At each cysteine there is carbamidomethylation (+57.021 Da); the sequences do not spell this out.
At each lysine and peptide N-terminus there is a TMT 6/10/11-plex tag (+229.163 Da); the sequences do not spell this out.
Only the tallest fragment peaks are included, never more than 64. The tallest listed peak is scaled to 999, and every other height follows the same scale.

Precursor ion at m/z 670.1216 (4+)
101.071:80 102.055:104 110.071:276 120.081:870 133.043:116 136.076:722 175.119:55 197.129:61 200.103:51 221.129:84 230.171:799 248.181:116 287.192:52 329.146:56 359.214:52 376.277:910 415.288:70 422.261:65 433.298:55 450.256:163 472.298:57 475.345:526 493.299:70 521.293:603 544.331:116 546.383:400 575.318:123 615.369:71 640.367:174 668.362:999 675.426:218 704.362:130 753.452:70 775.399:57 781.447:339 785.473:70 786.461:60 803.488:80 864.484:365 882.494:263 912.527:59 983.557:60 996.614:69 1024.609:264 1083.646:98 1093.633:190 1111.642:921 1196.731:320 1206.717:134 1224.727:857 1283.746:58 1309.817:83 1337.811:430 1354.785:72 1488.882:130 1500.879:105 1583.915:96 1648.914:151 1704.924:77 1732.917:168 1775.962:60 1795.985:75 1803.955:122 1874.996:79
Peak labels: 101.071 = imm(Q); 102.055 = imm(E); 120.081 = imm(F); 133.043 = imm(C(cam)); 136.076 = imm(Y); 200.103 = int. AQ; 230.171 = cleaved tag; 287.192 = b1; 329.146 = int. AQE; 376.277 = y1; 415.288 = int. GK; 422.261 = a2; 450.256 = b2; 475.345 = y2; 493.299 = a3; 521.293 = b3; 544.331 = int. GKE; 546.383 = y3; 575.318 = int. CGK; 615.369 = int. GKEA; 640.367 = a4; 668.362 = b4; 675.426 = y4; 704.362 = int. CGKE; 753.452 = a5; 781.447 = b5; 785.473 = y5-H2O; 786.461 = y5-NH3; 803.488 = y5; 864.484 = b6-H2O; 882.494 = b6; 1488.882 = y10; 1648.914 = y11; 1704.924 = a11; 1732.917 = b11; 1775.962 = a12; 1795.985 = y12; 1803.955 = b12; 1874.996 = b13
Rank 1: GYAFITFCGKEAAQEAVK - 99%
Theoretical neutral mass: 2676.4554 Da
Precursor error: +0.7 ppm
Explained intensity: 67%
Bonds covered: 15 of 17
Organism: Homo sapiens
Neutral mass: 2676.457 Da
Order taken from the database: G9-E11

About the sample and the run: Biological source: Homo sapiens. Experimental condition: strain: iPSC line with NKX2-1 GFP and SFTPC tdTomato reporters; material: iPSC-derived alveolar epithelial type 2 cells; genotype: doxycycline-inducible KRAS G12D in AAVS1; extract: whole proteome; tmt mix: doxycycline vs vehicle. Enzyme used for proteolysis: trypsin. Mass spectrometer: Q Exactive HF-X. Peaks come from MaxQuant's processed lists, in which most multiply charged fragments are given as 1+.